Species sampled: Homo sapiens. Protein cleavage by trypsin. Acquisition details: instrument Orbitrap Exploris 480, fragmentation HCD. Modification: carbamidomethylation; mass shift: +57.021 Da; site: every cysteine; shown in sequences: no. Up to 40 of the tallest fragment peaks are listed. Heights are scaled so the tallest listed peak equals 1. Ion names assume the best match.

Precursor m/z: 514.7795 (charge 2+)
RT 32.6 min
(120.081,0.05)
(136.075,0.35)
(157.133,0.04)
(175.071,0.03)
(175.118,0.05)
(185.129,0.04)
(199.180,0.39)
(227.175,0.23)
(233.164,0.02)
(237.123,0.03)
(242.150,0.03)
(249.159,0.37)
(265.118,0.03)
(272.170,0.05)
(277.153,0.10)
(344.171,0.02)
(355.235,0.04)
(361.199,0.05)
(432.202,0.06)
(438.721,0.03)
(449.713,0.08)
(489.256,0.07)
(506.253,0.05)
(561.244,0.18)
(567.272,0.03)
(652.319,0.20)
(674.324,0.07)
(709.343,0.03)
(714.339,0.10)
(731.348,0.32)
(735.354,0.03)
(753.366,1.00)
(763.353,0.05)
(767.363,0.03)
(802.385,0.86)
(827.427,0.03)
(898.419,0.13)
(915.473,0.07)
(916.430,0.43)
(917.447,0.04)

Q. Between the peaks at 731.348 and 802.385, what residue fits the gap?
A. Gap: 71.037 | Match: alanine (A) | Residue mass: 71.037

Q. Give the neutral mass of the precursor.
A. With 1.00728 as the proton mass, (m/z − 1.00728) × 2 = 1027.544 Da.

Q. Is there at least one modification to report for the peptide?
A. None to report.

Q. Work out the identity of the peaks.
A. 175.118 is y1 +R | 272.170 is y2 +P | 432.202 is y3 +C | 561.244 is y4 +E | 674.324 is y5 +I | 731.348 is y6 +G | 802.385 is y7 +A | 915.473 is y8 +L | 227.175 is b2 +LL | 355.235 is b4 +AG | 199.180 is a2 | 157.133 is internal LA-CO | 185.129 is internal LA | 242.150 is internal LAG

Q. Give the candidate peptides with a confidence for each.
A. LLAGIECPR
Probability: 0.99
Other candidates: nothing close

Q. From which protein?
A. Staphylococcal nuclease domain-containing protein 1 (SND1, Q7KZF4), residues 554 to 562.